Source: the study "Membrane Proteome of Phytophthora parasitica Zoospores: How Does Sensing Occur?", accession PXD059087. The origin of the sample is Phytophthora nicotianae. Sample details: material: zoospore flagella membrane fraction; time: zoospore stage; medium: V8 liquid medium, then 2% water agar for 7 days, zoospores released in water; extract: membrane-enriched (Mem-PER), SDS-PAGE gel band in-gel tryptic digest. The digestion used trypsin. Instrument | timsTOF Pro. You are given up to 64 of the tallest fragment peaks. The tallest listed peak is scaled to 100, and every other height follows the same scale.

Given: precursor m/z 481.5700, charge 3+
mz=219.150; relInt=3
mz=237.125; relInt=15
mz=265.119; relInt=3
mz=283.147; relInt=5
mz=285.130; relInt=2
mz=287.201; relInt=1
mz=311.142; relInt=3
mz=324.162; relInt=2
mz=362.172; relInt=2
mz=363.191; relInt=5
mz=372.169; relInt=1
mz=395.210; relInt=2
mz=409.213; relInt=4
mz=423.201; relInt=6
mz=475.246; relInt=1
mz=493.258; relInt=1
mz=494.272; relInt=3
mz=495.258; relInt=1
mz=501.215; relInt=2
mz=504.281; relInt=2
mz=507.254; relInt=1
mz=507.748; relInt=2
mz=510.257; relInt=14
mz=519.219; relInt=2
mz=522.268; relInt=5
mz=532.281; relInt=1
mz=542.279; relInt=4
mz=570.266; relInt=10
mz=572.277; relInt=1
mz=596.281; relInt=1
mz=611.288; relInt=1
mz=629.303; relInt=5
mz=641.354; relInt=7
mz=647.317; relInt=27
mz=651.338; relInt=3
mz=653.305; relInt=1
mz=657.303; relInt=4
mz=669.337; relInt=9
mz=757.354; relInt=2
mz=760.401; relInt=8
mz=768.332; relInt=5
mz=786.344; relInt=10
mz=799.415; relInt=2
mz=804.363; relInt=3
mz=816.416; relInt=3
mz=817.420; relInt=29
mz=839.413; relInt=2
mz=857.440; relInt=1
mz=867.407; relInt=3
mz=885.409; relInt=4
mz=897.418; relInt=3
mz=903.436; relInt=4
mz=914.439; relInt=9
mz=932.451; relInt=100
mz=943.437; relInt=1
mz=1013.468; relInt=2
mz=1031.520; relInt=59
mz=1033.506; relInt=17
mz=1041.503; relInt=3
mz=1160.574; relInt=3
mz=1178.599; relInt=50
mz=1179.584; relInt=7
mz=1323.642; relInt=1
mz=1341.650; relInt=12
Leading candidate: TYFVDGLHFSEK (confidence 99%)
Formula: C68H95N15O20
Monoisotopic mass: 1441.6878 Da
Error: +0.3 ppm
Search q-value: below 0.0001
Neutral mass: 1441.688 Da
Order not fixed by the main ion series: S10-K12
Assigned peaks: a2 = 237.125; b2 = 265.119; internal YF-28 = 283.147; internal YF = 311.142; y5^2+ = 324.162; internal FVD = 362.172; y3 = 363.191; internal HFS = 372.169; y7^2+ = 409.213; internal DGLH = 423.201; y9-18^2+ = 507.254; y9-17^2+ = 507.748; y4 = 510.257; y5-18 = 629.303; y5 = 647.317; y6 = 760.401; y7-18 = 799.415; y7 = 817.420; y8-18 = 914.439; y8 = 932.451; y9 = 1031.520; y10-18 = 1160.574; y11-18 = 1323.642; y11 = 1341.650